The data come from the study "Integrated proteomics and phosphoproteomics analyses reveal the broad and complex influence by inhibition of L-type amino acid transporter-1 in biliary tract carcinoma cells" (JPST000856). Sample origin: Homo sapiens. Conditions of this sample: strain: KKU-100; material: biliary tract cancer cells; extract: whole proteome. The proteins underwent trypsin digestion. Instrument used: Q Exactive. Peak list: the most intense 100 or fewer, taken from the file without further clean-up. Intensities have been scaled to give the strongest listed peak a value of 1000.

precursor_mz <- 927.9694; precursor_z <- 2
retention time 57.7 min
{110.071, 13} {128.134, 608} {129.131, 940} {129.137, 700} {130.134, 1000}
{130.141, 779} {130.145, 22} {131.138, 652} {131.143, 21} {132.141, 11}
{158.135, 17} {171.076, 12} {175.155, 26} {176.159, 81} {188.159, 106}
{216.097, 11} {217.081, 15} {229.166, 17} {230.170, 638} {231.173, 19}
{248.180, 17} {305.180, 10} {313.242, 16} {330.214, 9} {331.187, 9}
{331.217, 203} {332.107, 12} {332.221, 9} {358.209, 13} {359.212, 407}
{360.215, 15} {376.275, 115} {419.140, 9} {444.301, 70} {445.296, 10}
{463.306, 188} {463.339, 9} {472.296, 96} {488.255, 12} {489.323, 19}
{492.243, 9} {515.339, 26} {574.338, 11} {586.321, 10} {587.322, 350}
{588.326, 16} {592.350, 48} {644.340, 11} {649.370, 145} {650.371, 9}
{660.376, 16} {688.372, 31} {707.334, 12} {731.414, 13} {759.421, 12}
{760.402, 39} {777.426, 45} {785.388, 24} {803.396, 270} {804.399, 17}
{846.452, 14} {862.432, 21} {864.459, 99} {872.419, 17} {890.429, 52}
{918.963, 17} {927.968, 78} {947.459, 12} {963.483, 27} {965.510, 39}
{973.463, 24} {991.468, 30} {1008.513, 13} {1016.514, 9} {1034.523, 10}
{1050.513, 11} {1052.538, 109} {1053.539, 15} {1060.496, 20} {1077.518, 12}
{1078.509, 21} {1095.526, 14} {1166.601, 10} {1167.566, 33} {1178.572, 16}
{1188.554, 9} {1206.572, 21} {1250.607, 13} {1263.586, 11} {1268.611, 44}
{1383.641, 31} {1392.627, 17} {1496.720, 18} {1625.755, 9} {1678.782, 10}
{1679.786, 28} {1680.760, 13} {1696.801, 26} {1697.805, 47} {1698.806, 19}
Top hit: [TMT6plex]-EIDTDSTSQGESK[TMT6plex]
How sure: confident
Modifications: a TMT 6/10/11-plex tag on the N-terminus and a TMT 6/10/11-plex tag on K13 | Molecular formula: C70[13C]8H129N17[15N]2O32 | Error: -1.0 ppm | Matched intensity: 92%
Peak annotations: reporter (128.134) | reporter (129.131) | reporter (129.137) | reporter (130.134) | reporter (130.141) | reporter (130.145) | reporter (131.138) | reporter (131.143) | reporter isotope (132.141) | internal-SQ (216.097) | internal-DT (217.081) | whole tag (230.170) | whole tag isotope (231.173) | a1 (331.217) | internal-DTD (332.107) | a1 isotope (332.221) | b1 (359.212) | b1 isotope (360.215) | y1 (376.275) | internal-DTDS (419.140) | a2 (444.301) | y2-H2O (445.296) | y2 (463.306) | b2 (472.296) | y3-H2O (574.338) | b3 (587.322) | b3 isotope (588.326) | y3 (592.350) | y4 (649.370) | y4 isotope (650.371) | a4 (660.376) | b4 (688.372) | y5-H2O (759.421) | y5-NH3 (760.402) | y5 (777.426) | b5-H2O (785.388) | b5 (803.396) | b5 isotope (804.399) | y6-H2O (846.452) | a6 (862.432) | y6 (864.459) | b6-H2O (872.419) | b6 (890.429) | prec-H2O^2 (918.963) | prec^2 (927.968) | a7 (963.483) | y7 (965.510) | b7-H2O (973.463) | b7 (991.468) | y8-H2O (1034.523) | a8 (1050.513) | y8 (1052.538) | y8 isotope (1053.539) | b8-H2O (1060.496) | b8 (1078.509) | y9 (1167.566) | a9 (1178.572) | b9-H2O (1188.554) | b9 (1206.572) | y10-H2O (1250.607) | b10 (1263.586) | y10 (1268.611) | y11 (1383.641) | b11 (1392.627) | y12 (1496.720)